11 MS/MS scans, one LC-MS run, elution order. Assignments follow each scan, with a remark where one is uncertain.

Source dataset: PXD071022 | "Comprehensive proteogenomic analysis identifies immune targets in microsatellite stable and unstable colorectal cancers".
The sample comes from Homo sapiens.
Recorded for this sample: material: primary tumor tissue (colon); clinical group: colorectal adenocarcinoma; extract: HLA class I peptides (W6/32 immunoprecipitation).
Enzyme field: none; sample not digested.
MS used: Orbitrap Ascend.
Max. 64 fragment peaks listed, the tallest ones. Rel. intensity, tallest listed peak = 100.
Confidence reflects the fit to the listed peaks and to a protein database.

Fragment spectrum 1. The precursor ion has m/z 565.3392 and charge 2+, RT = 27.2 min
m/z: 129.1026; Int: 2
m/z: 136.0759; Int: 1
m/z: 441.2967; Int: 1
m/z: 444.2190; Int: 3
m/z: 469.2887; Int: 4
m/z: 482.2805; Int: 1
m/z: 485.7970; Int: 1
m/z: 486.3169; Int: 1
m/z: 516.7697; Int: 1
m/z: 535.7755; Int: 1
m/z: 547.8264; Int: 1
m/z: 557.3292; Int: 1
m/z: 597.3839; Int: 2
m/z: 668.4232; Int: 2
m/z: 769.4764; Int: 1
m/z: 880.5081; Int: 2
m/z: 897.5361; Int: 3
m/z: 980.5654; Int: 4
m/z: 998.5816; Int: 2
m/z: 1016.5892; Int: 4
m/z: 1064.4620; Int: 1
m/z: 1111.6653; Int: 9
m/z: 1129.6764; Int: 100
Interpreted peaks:
469.2887 → b5
597.3839 → b6
668.4232 → b7
769.4764 → b8
897.5361 → b9
998.5816 → b10
880.5081 → b9-NH3
980.5654 → b10-H2O
441.2967 → a5
1129.6764 → parent
Proposed peptide: RAAAVKATQTL (90%)
Modifications: none
Calculated monoisotopic mass: 1128.6615 Da
Protein's organism: Homo sapiens

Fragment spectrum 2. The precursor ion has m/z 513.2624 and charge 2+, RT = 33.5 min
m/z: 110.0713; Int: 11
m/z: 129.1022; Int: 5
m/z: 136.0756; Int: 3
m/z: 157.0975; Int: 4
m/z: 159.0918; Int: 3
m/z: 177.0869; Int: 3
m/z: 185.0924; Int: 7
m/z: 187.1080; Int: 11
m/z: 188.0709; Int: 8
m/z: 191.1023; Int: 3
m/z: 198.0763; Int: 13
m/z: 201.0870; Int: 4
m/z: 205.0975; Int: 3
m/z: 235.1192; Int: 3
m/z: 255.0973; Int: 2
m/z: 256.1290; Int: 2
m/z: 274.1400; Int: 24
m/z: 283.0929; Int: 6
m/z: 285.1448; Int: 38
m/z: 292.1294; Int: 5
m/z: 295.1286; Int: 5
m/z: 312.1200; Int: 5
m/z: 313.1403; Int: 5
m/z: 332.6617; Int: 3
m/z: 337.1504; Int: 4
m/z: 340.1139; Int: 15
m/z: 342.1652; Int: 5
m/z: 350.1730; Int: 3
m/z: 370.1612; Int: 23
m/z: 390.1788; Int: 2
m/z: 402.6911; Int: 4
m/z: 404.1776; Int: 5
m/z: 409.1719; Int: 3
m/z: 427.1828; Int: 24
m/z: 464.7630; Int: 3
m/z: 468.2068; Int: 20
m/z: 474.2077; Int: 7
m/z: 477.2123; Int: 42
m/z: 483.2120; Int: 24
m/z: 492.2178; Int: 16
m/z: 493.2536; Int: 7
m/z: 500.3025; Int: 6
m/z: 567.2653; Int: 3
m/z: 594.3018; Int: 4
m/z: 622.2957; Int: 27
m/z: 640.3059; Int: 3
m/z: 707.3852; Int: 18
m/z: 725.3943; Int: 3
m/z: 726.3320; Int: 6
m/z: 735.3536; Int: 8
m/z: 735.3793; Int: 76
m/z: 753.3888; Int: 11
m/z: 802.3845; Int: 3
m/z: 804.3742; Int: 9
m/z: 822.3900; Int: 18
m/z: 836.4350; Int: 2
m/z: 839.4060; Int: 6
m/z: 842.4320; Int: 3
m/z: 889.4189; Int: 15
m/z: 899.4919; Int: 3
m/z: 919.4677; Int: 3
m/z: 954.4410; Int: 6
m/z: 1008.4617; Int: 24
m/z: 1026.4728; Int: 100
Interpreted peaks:
187.1080 → y2
235.1192 → b2
492.2178 → b4
726.3320 → b6
474.2077 → b4-H2O
822.3900 → b7-NH3
110.0713 → H immonium
Proposed peptide: HPEQPHLPA (90%)
Modifications: none
Calculated monoisotopic mass: 1024.5090 Da
Protein's organism: Homo sapiens

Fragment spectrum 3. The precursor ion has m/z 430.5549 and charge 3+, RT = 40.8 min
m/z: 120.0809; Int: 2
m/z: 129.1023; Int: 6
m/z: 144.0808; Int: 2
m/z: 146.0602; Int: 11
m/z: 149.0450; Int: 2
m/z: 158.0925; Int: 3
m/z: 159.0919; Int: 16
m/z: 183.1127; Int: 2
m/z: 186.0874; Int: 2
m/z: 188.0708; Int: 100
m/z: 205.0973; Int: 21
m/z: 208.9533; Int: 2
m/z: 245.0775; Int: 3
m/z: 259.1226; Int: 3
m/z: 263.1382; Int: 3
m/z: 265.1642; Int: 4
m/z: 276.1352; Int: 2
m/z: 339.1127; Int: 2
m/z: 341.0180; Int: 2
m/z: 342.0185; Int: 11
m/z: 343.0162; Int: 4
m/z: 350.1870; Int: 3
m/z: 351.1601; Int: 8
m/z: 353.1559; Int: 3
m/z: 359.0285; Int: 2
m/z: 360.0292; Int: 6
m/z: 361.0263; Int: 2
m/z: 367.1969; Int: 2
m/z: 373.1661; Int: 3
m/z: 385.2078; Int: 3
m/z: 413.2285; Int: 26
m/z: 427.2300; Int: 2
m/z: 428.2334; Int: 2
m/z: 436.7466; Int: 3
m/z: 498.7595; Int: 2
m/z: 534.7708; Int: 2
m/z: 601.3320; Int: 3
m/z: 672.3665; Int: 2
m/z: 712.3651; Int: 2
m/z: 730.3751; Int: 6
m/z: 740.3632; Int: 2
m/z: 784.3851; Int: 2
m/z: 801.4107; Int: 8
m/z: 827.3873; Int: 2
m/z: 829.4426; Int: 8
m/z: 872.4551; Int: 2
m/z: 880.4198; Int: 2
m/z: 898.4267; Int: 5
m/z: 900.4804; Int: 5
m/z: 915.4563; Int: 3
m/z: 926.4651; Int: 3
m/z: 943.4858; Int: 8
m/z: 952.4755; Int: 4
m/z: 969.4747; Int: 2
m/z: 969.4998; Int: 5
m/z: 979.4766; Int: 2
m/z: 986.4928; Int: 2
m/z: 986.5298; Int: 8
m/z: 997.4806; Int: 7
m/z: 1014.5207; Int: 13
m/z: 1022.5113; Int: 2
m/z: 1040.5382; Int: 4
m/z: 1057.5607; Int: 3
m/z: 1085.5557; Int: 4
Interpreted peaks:
205.0973 → y1
276.1352 → y2
601.3320 → b5
730.3751 → b6
829.4426 → b7
943.4858 → b8
1014.5207 → b9
1085.5557 → b10
712.3651 → b6-H2O
926.4651 → b8-NH3
498.7595 → b9-H2O++
534.7708 → b10-NH3++
986.5298 → a9
1057.5607 → a10
159.0919 → W immonium
Proposed peptide: KTKQDEVNAAW (99%)
Modifications: none
Calculated monoisotopic mass: 1288.6412 Da
Protein's organism: Homo sapiens

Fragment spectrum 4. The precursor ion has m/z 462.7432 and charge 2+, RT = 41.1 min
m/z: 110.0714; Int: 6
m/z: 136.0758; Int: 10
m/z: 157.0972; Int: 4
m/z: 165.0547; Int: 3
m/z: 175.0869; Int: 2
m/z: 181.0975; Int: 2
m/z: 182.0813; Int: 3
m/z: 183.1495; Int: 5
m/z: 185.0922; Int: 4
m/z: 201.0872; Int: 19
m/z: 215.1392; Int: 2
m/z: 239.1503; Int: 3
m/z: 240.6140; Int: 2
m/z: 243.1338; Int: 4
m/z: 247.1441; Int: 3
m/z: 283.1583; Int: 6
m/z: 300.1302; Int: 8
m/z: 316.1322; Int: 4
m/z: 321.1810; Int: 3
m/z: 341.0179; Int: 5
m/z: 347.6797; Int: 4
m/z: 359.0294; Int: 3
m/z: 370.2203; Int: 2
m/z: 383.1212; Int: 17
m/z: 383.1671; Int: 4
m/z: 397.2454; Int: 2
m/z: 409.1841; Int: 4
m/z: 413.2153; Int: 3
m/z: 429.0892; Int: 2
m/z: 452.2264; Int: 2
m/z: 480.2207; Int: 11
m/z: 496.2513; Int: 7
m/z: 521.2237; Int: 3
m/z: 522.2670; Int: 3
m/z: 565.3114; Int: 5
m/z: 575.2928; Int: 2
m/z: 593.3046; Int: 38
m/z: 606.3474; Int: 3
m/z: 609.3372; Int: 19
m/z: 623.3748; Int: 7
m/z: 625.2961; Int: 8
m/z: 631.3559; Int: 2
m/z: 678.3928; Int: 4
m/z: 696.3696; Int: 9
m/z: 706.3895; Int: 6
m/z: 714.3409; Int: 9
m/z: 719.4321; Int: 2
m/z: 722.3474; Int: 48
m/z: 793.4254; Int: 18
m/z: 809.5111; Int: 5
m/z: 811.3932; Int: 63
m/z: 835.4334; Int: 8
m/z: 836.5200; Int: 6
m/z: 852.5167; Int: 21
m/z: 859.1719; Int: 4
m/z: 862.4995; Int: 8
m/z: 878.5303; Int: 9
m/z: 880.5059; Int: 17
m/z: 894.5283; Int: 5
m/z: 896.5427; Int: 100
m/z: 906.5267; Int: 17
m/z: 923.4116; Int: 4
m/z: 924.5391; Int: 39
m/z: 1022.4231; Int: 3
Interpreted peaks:
714.3409 → y7
811.3932 → y8
522.2670 → b5
593.3046 → b6
706.3895 → b7
835.4334 → b8
201.0872 → y2-H2O
575.2928 → b6-H2O
183.1495 → a2
565.3114 → a6
678.3928 → a7
383.1671 → int(SSHA)
409.1841 → int(PSSH)
480.2207 → int(PSSHA)
110.0714 → H immonium
Proposed peptide: LPSSHALEA (99%)
Modifications: none
Calculated monoisotopic mass: 923.4712 Da
Protein's organism: Homo sapiens

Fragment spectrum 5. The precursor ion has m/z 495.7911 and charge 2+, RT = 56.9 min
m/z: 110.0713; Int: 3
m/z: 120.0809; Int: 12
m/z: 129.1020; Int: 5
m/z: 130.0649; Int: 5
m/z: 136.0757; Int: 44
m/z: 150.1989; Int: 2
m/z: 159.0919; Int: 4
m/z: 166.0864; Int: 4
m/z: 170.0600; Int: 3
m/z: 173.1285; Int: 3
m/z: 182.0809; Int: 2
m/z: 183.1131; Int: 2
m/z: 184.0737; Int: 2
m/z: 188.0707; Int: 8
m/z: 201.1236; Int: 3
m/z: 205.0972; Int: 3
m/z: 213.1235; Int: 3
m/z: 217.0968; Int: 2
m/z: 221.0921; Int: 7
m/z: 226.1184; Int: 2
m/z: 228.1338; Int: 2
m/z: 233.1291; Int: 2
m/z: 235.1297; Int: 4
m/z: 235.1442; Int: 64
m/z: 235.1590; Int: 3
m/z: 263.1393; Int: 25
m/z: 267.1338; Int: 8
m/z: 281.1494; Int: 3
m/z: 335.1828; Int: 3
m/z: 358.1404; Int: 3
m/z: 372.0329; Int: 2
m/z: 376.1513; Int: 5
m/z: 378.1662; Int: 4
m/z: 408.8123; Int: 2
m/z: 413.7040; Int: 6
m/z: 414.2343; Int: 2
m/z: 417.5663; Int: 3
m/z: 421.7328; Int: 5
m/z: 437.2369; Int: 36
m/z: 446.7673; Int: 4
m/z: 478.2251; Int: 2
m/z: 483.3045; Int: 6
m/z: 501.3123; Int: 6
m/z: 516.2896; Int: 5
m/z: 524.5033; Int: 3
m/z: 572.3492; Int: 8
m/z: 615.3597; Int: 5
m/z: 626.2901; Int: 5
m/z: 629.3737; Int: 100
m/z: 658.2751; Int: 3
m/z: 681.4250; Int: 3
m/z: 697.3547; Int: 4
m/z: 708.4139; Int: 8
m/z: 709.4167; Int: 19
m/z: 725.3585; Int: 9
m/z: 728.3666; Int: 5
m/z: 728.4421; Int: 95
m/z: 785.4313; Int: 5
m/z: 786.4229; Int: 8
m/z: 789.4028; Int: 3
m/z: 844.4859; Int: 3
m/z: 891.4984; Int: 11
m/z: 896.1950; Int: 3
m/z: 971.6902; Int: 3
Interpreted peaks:
501.3123 → y4
572.3492 → y5
629.3737 → y6
728.4421 → y7
891.4984 → y8
263.1393 → b2
483.3045 → y4-H2O
421.7328 → b8-NH3++
235.1442 → a2
228.1338 → int(VGA)
136.0757 → Y immonium
Proposed peptide: VYVGAVNRI (60%); alternatively VYVGAINRV (25%)

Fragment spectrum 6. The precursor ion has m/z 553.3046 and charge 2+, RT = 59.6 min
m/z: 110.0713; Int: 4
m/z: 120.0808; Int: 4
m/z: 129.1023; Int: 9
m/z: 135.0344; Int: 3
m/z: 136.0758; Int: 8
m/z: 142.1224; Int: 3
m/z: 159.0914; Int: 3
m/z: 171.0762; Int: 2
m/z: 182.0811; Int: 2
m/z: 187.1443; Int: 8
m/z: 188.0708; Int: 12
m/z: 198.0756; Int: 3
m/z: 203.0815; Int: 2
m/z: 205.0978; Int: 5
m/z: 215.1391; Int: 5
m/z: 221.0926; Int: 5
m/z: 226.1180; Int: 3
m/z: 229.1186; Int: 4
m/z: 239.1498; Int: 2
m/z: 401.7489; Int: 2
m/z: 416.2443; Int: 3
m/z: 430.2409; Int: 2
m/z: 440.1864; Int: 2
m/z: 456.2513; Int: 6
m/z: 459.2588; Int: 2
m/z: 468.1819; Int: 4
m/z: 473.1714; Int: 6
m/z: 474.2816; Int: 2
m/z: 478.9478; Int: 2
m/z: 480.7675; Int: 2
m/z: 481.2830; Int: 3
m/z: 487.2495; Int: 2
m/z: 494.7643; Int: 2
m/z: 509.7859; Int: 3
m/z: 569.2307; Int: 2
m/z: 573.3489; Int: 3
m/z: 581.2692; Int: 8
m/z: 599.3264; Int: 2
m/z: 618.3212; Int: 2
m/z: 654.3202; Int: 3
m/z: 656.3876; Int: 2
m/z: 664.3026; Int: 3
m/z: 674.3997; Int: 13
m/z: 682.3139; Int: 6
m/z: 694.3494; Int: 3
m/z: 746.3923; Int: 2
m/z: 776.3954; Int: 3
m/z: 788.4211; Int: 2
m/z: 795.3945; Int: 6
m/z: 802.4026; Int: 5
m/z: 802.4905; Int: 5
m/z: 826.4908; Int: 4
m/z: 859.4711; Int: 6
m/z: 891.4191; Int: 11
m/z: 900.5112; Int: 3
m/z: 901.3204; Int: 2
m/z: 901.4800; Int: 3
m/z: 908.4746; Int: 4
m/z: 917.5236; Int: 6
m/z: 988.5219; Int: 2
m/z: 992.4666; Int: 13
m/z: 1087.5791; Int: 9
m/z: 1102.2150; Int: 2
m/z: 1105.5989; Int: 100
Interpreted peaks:
205.0978 → y1
474.2816 → y3
573.3489 → y4
674.3997 → y5
802.4905 → y6
401.7489 → y6++
917.5236 → y7
459.2588 → y7++
509.7859 → y8++
788.4211 → b7
656.3876 → y5-H2O
171.0762 → b2-H2O
1105.5989 → parent
159.0914 → W immonium
Proposed peptide: STDKTVRLW (90%)
Modifications: none
Calculated monoisotopic mass: 1104.5928 Da
Protein's organism: Homo sapiens

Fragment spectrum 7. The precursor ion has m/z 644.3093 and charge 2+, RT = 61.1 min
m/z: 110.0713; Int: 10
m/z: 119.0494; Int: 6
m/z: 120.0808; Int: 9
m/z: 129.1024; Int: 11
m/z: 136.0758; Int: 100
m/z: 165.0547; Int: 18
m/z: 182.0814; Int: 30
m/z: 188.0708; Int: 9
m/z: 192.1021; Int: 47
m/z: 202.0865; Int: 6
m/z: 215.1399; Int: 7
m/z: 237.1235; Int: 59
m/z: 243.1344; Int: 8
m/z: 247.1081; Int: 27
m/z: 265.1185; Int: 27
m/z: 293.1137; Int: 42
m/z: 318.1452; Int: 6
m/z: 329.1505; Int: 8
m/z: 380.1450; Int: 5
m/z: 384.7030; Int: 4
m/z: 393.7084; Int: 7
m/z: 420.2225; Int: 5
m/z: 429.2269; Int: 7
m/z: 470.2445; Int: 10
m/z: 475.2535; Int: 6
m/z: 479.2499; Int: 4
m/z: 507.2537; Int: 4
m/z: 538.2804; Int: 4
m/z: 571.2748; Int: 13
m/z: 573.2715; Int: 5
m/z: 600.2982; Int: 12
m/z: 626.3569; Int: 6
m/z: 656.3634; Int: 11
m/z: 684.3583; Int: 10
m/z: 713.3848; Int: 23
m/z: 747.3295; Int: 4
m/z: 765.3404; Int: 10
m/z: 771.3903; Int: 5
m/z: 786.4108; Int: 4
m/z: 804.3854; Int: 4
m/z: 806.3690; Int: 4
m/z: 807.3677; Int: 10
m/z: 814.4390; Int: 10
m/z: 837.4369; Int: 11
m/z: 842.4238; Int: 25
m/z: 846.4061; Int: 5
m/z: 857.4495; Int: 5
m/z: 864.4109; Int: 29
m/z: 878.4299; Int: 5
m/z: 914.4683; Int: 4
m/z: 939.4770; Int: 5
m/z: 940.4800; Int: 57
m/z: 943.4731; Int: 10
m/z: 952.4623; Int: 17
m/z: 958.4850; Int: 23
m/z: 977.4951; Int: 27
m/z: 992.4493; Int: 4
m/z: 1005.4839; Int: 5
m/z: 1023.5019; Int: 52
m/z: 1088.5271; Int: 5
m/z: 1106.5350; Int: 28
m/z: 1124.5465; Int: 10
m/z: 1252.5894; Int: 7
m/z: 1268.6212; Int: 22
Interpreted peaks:
182.0814 → y1
837.4369 → y7
952.4623 → y8
1023.5019 → y9
1124.5465 → y10
265.1185 → b2
765.3404 → b7
864.4109 → b8
977.4951 → b9
1106.5350 → b10
293.1137 → y2-H2O
1005.4839 → y9-H2O
247.1081 → b2-H2O
318.1452 → b3-H2O
747.3295 → b7-H2O
846.4061 → b8-H2O
1088.5271 → b10-H2O
237.1235 → a2
215.1399 → int(LE-CO)
243.1344 → int(LE)
136.0758 → Y immonium
Proposed peptide: YTADGKEVLEY (99%)
Modifications: none
Calculated monoisotopic mass: 1286.6030 Da
Protein's organism: Homo sapiens

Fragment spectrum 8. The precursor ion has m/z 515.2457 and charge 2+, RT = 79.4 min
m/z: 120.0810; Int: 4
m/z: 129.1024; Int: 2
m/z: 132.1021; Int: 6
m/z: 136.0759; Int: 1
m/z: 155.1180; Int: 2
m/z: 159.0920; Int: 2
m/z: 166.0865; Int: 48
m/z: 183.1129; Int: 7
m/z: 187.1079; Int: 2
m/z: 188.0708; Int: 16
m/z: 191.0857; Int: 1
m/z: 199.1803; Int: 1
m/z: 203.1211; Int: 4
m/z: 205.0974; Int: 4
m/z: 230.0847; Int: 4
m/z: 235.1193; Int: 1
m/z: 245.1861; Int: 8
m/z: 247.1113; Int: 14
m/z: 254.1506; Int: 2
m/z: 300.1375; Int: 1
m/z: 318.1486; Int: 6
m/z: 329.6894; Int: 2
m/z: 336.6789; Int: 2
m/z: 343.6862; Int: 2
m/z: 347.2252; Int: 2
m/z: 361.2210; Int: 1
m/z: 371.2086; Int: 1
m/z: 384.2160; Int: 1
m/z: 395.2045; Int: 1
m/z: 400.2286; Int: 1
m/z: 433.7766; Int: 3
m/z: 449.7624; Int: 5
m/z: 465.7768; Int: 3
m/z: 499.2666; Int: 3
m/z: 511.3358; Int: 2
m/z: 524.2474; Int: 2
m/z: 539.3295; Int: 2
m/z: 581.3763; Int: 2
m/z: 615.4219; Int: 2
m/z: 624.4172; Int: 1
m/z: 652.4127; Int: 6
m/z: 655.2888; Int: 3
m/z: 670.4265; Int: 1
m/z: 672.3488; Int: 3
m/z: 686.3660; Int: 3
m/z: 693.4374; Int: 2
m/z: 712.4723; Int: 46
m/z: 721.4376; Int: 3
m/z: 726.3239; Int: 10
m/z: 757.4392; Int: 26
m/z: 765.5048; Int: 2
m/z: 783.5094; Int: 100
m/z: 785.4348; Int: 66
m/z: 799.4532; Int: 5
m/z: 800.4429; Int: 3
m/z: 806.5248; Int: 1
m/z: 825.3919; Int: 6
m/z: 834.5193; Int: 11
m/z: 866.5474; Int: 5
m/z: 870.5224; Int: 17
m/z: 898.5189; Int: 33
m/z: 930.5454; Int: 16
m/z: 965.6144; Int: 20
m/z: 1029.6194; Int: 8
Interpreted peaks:
205.0974 → y1
395.2045 → b4
524.2474 → b5
655.2888 → b6
726.3239 → b7
825.3919 → b8
159.0920 → W immonium
Proposed peptide: HSAVEMAVW (90%)
Modifications: none
Calculated monoisotopic mass: 1028.4750 Da
Protein's organism: Homo sapiens
Probably mixed in: VM[+15.9949]APRTLLL [z=2] - y1 132.1021, y2 245.1861, b2 247.1113, b3 318.1486, y5 615.4219, b6 672.3488, y6 712.4723, y7 783.5094, b7 785.4348, b8 898.5189, y8 930.5454

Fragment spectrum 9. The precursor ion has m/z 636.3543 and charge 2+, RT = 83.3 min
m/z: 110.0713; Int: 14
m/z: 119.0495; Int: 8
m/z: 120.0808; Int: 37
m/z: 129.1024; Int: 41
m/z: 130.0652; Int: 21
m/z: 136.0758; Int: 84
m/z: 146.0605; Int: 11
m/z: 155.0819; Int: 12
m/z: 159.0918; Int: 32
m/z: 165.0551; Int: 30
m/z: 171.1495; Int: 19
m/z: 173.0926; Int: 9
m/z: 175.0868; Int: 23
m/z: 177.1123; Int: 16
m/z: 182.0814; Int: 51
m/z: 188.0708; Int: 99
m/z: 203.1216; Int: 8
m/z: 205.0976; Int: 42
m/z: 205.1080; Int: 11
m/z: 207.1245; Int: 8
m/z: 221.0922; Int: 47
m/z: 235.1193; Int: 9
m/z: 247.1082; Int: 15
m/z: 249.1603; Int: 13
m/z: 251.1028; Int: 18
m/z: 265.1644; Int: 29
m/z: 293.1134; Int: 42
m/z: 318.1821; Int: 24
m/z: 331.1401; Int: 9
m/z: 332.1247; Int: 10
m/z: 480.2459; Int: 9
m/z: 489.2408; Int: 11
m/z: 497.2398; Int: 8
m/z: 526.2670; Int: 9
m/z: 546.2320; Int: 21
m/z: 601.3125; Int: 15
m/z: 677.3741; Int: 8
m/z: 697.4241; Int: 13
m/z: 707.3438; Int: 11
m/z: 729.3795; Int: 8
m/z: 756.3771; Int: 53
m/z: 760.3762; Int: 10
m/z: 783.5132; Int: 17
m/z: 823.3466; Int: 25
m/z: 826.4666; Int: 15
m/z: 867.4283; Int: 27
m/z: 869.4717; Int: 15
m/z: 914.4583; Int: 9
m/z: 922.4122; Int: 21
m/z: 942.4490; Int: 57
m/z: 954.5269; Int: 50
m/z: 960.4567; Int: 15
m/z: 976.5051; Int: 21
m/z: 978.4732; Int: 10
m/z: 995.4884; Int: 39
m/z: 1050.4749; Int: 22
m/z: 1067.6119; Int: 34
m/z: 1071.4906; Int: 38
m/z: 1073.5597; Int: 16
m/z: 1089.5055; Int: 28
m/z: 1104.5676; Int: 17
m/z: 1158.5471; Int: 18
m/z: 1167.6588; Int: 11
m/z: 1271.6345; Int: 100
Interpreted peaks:
205.0976 → y1
318.1821 → y2
1073.5597 → y8
697.4241 → b6
826.4666 → b7
954.5269 → b8
1067.6119 → b9
171.1495 → a2
159.0918 → W immonium
Proposed peptide: VVKELQEQLW (99%)
Modifications: none
Calculated monoisotopic mass: 1270.6921 Da
Protein's organism: Homo sapiens

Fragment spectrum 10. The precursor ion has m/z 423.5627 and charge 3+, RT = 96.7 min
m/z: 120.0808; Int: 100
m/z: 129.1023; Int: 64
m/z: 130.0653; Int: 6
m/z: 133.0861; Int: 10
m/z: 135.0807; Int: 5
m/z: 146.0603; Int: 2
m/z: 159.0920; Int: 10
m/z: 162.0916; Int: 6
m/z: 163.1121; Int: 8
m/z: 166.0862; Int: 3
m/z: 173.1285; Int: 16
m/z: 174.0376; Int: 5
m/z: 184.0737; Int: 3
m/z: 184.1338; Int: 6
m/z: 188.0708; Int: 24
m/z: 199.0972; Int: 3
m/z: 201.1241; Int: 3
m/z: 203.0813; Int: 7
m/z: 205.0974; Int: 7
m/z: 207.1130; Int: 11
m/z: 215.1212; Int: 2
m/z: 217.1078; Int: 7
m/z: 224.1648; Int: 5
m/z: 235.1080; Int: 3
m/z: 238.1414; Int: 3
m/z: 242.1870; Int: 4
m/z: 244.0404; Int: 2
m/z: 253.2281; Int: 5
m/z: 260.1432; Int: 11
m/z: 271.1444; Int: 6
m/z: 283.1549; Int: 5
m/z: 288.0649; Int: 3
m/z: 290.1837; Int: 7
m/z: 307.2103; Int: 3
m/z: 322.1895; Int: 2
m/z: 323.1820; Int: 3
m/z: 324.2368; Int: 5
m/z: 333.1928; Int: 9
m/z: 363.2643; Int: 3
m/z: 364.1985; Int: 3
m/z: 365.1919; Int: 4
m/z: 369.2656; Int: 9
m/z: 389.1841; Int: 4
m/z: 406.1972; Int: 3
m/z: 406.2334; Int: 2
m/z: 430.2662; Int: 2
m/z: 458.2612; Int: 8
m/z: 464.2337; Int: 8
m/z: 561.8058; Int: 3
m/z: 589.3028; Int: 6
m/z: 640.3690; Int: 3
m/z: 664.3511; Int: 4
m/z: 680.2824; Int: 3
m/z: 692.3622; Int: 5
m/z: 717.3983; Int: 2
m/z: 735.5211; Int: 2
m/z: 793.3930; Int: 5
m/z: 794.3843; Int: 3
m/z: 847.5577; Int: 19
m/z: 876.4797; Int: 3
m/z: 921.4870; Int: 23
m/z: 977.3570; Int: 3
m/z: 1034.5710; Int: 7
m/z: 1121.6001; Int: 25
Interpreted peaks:
205.0974 → y1
333.1928 → y2
464.2337 → y3
664.3511 → y5
793.3930 → y6
921.4870 → y7
1034.5710 → y8
1121.6001 → y9
235.1080 → b2
692.3622 → b6
207.1130 → a2
458.2612 → int(SLKE)
120.0808 → F immonium
159.0920 → W immonium
Proposed peptide: FSLKESIMKW (99%)
Modifications: none
Calculated monoisotopic mass: 1267.6635 Da
Protein's organism: Homo sapiens

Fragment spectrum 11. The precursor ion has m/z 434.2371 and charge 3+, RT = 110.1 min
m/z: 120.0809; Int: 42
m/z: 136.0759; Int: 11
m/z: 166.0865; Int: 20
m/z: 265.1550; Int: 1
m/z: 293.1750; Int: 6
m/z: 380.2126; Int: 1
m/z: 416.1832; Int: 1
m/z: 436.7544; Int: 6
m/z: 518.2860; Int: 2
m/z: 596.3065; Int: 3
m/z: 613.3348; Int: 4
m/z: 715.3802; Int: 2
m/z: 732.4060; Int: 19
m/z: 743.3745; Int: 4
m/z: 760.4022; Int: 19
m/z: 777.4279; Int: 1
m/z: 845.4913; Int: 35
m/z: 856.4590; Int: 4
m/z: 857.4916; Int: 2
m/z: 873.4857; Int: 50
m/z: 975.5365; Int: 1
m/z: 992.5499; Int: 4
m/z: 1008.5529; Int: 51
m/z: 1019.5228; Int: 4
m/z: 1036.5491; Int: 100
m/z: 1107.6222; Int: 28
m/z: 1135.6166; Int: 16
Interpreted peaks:
166.0865 → y1
265.1550 → y2
613.3348 → b4
760.4022 → b5
873.4857 → b6
1036.5491 → b7
1135.6166 → b8
596.3065 → b4-NH3
743.3745 → b5-NH3
856.4590 → b6-NH3
1019.5228 → b7-NH3
732.4060 → a5
845.4913 → a6
1008.5529 → a7
1107.6222 → a8
120.0809 → F immonium
136.0759 → Y immonium
Proposed peptide: RRWNFIYVF (99%)
Modifications: none
Calculated monoisotopic mass: 1299.6877 Da
Protein's organism: Homo sapiens